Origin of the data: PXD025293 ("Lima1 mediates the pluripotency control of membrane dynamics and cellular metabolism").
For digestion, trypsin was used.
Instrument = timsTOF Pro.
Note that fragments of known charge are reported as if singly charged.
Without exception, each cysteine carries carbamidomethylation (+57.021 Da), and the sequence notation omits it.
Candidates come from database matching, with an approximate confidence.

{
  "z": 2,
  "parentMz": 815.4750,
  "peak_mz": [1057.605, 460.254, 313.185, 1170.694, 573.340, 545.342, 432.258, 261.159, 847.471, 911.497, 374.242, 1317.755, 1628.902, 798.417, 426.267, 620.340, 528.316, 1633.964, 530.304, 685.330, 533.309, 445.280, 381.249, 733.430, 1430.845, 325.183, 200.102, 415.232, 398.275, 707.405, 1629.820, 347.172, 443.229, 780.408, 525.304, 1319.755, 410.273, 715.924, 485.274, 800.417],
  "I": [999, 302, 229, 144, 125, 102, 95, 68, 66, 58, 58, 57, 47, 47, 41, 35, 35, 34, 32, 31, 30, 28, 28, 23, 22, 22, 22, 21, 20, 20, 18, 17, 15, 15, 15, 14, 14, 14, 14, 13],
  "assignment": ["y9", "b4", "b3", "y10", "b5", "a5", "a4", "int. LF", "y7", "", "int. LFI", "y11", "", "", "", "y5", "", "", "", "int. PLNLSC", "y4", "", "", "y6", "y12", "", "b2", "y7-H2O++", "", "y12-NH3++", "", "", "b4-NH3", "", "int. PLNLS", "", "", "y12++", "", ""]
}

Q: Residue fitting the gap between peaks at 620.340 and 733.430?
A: The gap equals 113.090 and corresponds to leucine or isoleucine (L/I), which has a residue mass of 113.084.

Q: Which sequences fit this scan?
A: {"AQLFIPLNLSCLLK": 0.99}